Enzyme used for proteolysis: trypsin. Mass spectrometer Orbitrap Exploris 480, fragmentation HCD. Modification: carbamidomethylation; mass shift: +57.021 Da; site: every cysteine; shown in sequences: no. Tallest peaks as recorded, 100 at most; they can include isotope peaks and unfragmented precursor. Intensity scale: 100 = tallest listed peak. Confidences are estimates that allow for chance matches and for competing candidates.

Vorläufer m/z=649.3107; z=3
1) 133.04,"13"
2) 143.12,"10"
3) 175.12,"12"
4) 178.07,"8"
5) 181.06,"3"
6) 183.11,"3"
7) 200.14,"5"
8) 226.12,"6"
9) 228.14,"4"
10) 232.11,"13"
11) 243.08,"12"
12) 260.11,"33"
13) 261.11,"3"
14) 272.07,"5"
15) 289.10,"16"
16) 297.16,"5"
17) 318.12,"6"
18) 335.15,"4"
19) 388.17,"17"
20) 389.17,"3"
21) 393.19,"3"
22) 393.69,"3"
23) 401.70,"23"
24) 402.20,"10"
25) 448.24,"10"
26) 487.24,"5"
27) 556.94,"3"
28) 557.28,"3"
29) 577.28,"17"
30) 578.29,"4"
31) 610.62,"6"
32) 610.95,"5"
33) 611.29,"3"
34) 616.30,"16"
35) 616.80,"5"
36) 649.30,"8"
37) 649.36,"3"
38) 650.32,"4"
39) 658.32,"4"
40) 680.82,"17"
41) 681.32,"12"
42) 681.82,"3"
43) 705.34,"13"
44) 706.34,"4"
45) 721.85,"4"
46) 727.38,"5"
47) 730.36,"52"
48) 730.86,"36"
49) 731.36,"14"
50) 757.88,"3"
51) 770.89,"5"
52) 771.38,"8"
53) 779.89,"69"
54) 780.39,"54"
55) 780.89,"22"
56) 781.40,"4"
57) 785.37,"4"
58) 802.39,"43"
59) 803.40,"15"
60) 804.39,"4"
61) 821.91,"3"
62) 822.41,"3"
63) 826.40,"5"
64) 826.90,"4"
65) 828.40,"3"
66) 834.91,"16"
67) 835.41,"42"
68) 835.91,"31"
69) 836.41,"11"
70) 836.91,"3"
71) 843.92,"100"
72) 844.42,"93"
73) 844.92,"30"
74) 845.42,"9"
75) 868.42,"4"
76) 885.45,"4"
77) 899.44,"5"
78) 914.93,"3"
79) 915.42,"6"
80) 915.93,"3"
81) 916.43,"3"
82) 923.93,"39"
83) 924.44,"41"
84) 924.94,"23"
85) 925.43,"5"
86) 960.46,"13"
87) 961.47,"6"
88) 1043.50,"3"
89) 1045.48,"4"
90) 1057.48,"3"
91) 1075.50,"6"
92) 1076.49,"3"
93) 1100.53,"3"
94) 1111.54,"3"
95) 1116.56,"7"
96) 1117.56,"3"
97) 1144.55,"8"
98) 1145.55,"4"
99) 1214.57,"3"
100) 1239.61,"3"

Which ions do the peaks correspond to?
175.12 = y1 +R, 335.15 = y2 +C, 448.24 = y3 +I, 577.28 = y4 +E, 705.34 = y5 +Q, 802.39 = y6 +P, 401.70 = y6(2+), 960.46 = y8 +GT, 1075.50 = y9 +D, 616.30 = y10(2+) +R, 680.82 = y11(2+) +E, 730.36 = y12(2+) +V, 779.89 = y13(2+) +V, 843.92 = y14(2+) +Q, 923.93 = y15(2+) +C, 260.11 = b2 +VC, 388.17 = b3 +Q, 487.24 = b4 +V, 1043.50 = b9, 1144.55 = b10 +T, 318.12 = y2-NH3, 393.19 = y6-NH3(2+), 1057.48 = y9-H2O, 1214.57 = y10-NH3, 770.89 = y13-H2O(2+), 771.38 = y13-NH3(2+), 834.91 = y14-H2O(2+), 835.41 = y14-NH3(2+), 914.93 = y15-H2O(2+), 915.42 = y15-NH3(2+), 232.11 = a2, 1116.56 = a10, 200.14 = int QV-CO, 226.12 = int PQ, 228.14 = int QV, 289.10 = int CQ, 133.04 = imm(C(cam)), 261.11 = b2 iso1, 389.17 = b3 iso1, 393.69 = y6-NH3(2+) iso1, 402.20 = y6(2+) iso1, 578.29 = y4 iso1, 616.80 = y10(2+) iso1, 681.32 = y11(2+) iso1, 681.82 = y11(2+) iso2, 706.34 = y5 iso1, 730.86 = y12(2+) iso1, 731.36 = y12(2+) iso2, 780.39 = y13(2+) iso1, 780.89 = y13(2+) iso2, 781.40 = y13(2+) iso3, 803.40 = y6 iso1, 804.39 = y6 iso2, 835.91 = y14-NH3(2+) iso1, 836.41 = y14-NH3(2+) iso2, 836.91 = y14-NH3(2+) iso3, 844.42 = y14(2+) iso1, 844.92 = y14(2+) iso2, 845.42 = y14(2+) iso3, 915.93 = y15-NH3(2+) iso1, 916.43 = y15-NH3(2+) iso2, 924.44 = y15(2+) iso1, 924.94 = y15(2+) iso2, 925.43 = y15(2+) iso3, 961.47 = y8 iso1, 1076.49 = y9 iso1, 1117.56 = a10 iso1, 1145.55 = b10 iso1

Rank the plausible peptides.
VCQVVERDGTPQEICR
Match probability: 99%
Other contenders: none close

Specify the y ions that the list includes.
y1, y2, y3, y4, y5, y6, y8, y9, y10, y11, y12, y13, y14 and y15.